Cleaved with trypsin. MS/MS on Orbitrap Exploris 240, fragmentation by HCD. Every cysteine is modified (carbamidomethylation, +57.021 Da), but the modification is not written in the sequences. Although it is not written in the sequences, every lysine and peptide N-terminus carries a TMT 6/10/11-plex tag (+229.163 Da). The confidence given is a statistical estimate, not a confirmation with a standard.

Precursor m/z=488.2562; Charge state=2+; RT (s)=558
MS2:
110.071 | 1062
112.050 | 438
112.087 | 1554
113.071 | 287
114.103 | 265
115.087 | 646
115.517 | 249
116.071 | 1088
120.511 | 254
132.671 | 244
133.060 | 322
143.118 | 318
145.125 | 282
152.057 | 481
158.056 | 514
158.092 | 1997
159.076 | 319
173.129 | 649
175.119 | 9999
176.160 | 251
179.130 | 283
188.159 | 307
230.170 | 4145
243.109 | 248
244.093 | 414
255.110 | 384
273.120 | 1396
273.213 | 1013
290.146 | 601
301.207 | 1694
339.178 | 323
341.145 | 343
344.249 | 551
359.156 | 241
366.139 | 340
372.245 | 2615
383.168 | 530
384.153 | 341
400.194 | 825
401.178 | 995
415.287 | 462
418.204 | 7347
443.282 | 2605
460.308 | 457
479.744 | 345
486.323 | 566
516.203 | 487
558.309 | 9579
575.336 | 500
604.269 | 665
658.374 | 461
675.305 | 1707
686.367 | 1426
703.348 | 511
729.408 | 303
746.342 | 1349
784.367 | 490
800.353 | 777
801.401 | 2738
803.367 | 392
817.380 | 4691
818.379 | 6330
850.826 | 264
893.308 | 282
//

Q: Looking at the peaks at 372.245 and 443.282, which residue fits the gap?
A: Difference 71.037, in line with alanine (A) (residue mass 71.037).

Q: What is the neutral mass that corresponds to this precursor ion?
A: Subtract 1.00728 from the m/z and multiply the result by 2: 974.498 Da.

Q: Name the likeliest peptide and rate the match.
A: AAADQDR
Certainty: high
Next best: none

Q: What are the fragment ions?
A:
| m/z | ion |
|---|---|
| 175.12 | y1 |
| 290.15 | y2 |
| 418.20 | y3 |
| 604.27 | y5 |
| 675.31 | y6 |
| 301.21 | b1 |
| 372.25 | b2 |
| 443.28 | b3 |
| 558.31 | b4 |
| 686.37 | b5 |
| 801.40 | b6 |
| 158.09 | y1-NH3 |
| 273.12 | y2-NH3 |
| 400.19 | y3-H2O |
| 401.18 | y3-NH3 |
| 516.20 | y4-NH3 |
| 784.37 | b6-NH3 |
| 273.21 | a1 |
| 344.25 | a2 |
| 415.29 | a3 |
| 658.37 | a5 |
| 479.74 | precursor-NH3 2+ |
| 244.09 | int(DQ) |
| 112.09 | imm. R-NH3 |
| 230.17 | cleaved tag |

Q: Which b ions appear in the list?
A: b1, b2, b3, b4, b5 and b6.